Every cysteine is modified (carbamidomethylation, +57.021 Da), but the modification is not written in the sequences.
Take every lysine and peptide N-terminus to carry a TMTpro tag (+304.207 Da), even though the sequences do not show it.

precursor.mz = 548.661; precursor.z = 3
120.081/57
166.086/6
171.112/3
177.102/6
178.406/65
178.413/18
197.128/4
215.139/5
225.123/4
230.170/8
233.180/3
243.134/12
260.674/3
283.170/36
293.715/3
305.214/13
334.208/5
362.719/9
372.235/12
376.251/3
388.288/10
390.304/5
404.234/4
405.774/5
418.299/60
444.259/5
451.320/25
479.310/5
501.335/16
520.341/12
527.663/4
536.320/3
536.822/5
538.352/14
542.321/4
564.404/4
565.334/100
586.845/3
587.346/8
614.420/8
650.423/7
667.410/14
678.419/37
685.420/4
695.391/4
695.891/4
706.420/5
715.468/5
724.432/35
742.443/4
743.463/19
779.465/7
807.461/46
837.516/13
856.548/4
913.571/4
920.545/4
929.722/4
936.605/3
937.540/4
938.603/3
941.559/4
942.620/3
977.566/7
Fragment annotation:
| m/z | ion |
|---|---|
| 565.33 | b(2) |
| 418.30 | b(1) |
| 120.08 | Imm-F |
| 807.46 | b(4) |
| 678.42 | b(3) |
| 724.43 | y(4) |
| 451.32 | y(1) |
| 743.46 | b(4)-CH4SO |
| 501.34 | b(2)-CH4SO |
| 667.41 | y(3) |
| 305.21 | cleaved tag |
| 837.52 | y(5) |
| 243.13 | LE internal |
| 520.34 | y(2) |
| 362.72 | y(4)++ |
| 614.42 | b(3)-CH4SO |
| 977.57 | b(6) |
| 650.42 | a(3) |
| 779.47 | a(4) |
| 390.30 | a(1) |
| 334.21 | y(3)++ |
| 706.42 | y(4)-H2O |
| 215.14 | LE-CO internal |
| 856.55 | b(5)-CH4SO |
| 913.57 | b(6)-CH4SO |
| 920.55 | b(5) |
| 225.12 | LE-H2O internal |
| 260.67 | y(2)++ |
| 171.11 | LG internal |
Proposed peptide: LM(+15.99)LELGFS(-18.01)K
Reliability: more likely than not

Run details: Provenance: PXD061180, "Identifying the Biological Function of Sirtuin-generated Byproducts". Taxon: Homo sapiens. Experimental condition: strain: HCT116; material: cell lysate; extract: soluble fraction after 48-58 °C heat gradient; multiplexed treatments: water control, O-acetyl-ADP-ribose, ADP-ribose, nicotinamide, NAD, AMP (1 mM each). The protease used was trypsin. Spectra were acquired by HCD fragmentation; the instrument was Orbitrap Fusion Lumos.